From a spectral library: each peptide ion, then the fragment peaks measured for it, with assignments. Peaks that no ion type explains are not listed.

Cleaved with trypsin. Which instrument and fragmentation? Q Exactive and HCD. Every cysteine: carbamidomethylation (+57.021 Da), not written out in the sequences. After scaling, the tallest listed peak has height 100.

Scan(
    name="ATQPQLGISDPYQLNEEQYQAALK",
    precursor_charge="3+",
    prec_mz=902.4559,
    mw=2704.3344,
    peak_list={129.102: (27, "y1-H2O"), 130.086: (15, "y1-NH3"), 136.076: (57, "imm. Y"), 147.112: (62, "y1"), 155.082: (45, "b2-H2O"), 226.118: (100, "int(QP)"), 233.128: (42, "int(PY-CO)"), 244.093: (19, "int(NE)"), 260.197: (49, "y2"), 261.123: (38, "int(PY)"), 283.139: (63, "b3-H2O"), 292.127: (23, "int(YQ)"), 301.148: (20, "b3"), 331.233: (48, "y3"), 339.203: (59, "int(PQL)"), 389.181: (92, "int(PYQ)"), 396.222: (24, "int(PQLG)"), 402.270: (59, "y4"), 504.210: (14, "int(DPYQ)"), 509.309: (28, "int(PQLGI)"), 513.301: (23, "y5-NH3"), 530.330: (29, "y5"), 621.336: (24, "b6-H2O"), 639.342: (56, "b6"), 678.359: (15, "b7-H2O"), 693.392: (61, "y6"), 696.368: (21, "b7"), 791.439: (26, "b8-H2O"), 809.443: (37, "b8"), 821.441: (48, "y7"), 839.400: (28, "y14-NH3 2+"), 847.913: (23, "y14 2+"), 950.501: (58, "y8"), 1011.492: (33, "b10"), 1061.511: (17, "y9-H2O"), 1062.513: (23, "y9-NH3"), 1079.524: (37, "y9"), 1176.536: (17, "y10-NH3"), 1193.571: (75, "y10"), 1306.670: (61, "y11")}
)
Confidence: 0.99